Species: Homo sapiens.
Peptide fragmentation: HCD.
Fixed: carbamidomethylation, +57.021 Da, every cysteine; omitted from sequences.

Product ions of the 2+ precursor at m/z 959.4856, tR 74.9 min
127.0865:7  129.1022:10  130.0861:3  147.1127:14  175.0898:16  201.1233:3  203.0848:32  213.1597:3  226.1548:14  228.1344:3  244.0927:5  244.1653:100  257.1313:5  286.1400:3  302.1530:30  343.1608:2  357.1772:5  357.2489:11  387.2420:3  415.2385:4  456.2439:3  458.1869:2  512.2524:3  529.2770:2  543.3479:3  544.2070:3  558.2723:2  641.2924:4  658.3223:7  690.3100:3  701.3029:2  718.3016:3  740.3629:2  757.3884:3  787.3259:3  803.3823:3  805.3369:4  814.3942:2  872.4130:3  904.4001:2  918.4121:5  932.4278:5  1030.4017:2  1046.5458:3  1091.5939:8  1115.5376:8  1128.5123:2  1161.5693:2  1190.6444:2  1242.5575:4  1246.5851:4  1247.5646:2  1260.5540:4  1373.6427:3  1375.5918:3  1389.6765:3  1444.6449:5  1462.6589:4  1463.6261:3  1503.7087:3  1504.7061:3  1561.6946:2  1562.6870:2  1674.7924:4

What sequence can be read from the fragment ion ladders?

For precursor m/z 959.4856 and charge 2+: neutral mass 1916.957 Da.

y series, read from the C-terminus, starting from water plus a proton (19.018):
y1 147.1127: +128.0949 = K
y2 244.1653: +97.0526 = P
y3 357.2489: +113.0836 = L/I
y(n) 543.3479: +186.0990 = a gap that fits W, or S + V (order open)
y(n) 1046.5458: +503.1979 = a gap that this step does not resolve
y(n) 1161.5693: +115.0235 = D
y(n) 1389.6765: +228.1072 = a gap that fits D + L/I, or E + V, or M + P (order open)
y(n) 1503.7087: +114.0322 = N
Difference between MH+ and the last y ion: 414.26 = a gap that this step does not resolve

Reading from the N-terminal end, the b series starts at a proton (1.007):
b2 203.0848: +202.0775 = a gap that fits A + M, or D + S, or T + T (order open)
b3 302.1530: +99.0682 = V
b4 415.2385: +113.0855 = L/I
b5 529.2770: +114.0385 = N
b6 658.3223: +129.0453 = E
b7 757.3884: +99.0661 = V
b8 872.4130: +115.0246 = D
b10 1115.5376: +243.1246 = a gap that fits D + K, or R + S (order open)
b11 1246.5851: +131.0475 = M
b13 1462.6589: +216.0738 = a gap that fits D + T, or E + S (order open)
b15 1674.7924: +212.1335 = a gap that fits L/I + V (order open)
From the last b ion to the whole peptide (MH+ - H2O): 225.16 = a gap that fits K + P (order open)

From b 1246.5851, y 543.3479 and the neutral mass: 129.04 = E
From b 1462.6589, y 543.3479 and the neutral mass: 87.04 = S
From b 1462.6589, y 357.2489 and the neutral mass: 99.06 = V

These singly charged ions give only part of the sequence: <gap 202.0775>VLNEVD<gap 243.1246>MESVLPK. Any L could be I.

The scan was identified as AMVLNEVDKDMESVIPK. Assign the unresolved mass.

Gap 202.0775 -> AM (202.078)
Gap 243.1246 -> KD (243.122)
Its calculated mass is 1916.959 Da, and the precursor gives 1916.957.

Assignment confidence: very strong
Fragment matches: y1-H2O at 129.10, y1-NH3 at 130.09, y1 at 147.11, a2 at 175.09, b2 at 203.08, internal-VL at 213.16, y2-H2O at 226.15, internal-LN at 228.13, internal-NE at 244.09, y2 at 244.17, b3 at 302.15, internal-NEV at 343.16, internal-LNE at 357.18, y3 at 357.25, a4 at 387.24, b4 at 415.24, internal-VLNE at 456.24, internal-NEVD at 458.19, b5-NH3 at 512.25, b5 at 529.28, y5 at 543.35, b10++ at 558.27, b6-NH3 at 641.29, b6 at 658.32, b7-NH3 at 740.36, b7 at 757.39, b8 at 872.41, y9 at 1046.55, b10 at 1115.54, y10 at 1161.57, b11 at 1246.59, y12 at 1389.68, b13-H2O at 1444.64, b13 at 1462.66, y13 at 1503.71, y13 13C at 1504.71, b14 at 1561.69, b14 13C at 1562.69, b15 at 1674.79